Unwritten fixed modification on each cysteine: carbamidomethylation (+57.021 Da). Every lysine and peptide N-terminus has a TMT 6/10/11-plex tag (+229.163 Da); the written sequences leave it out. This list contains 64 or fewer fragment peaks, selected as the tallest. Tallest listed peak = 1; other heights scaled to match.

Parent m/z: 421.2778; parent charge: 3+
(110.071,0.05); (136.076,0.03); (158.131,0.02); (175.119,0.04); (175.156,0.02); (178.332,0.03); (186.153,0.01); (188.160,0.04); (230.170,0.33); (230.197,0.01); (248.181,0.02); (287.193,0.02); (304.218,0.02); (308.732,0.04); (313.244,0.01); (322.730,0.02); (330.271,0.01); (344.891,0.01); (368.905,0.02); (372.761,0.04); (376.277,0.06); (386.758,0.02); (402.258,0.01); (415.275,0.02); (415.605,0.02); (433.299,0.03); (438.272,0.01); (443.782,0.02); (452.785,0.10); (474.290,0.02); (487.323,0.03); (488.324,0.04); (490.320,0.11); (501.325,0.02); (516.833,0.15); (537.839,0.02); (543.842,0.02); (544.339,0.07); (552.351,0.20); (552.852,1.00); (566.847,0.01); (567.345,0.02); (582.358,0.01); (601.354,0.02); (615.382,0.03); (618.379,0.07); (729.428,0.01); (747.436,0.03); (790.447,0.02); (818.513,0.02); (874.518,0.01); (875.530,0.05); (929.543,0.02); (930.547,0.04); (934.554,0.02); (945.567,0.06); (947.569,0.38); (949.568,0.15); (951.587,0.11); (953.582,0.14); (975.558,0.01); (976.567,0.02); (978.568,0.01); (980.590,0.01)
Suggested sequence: KGGAGGK (90%)
Mods: only the fixed ones
Chemical formula: C47[13C]12H103N12[15N]3O14
Theoretical neutral mass: 1260.8123 Da
Explained intensity: 17%
Backbone bonds with an ion: 4 of 6
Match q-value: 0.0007
Species: Homo sapiens
Precursor neutral mass: 1260.812 Da
Order not shown by the fragments: K1-G2, G3-A4
Fragment annotation: whole tag at 230.17 | b2 2+ at 322.73 | y1 at 376.28 | b4 2+ at 386.76 | precursor-NH3 3+ at 415.61 | y2 at 433.30 | b6 2+ at 443.78 | y3 at 490.32 | y5-NH3 at 601.35 | y5 at 618.38

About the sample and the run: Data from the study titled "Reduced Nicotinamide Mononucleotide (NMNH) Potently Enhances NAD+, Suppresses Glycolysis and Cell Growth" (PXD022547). The sample was sourced from Homo sapiens. Conditions of this sample: material: cultured cells. Protein cleavage by trypsin. Peptides were fragmented with HCD and the spectra were recorded on Orbitrap Fusion Lumos.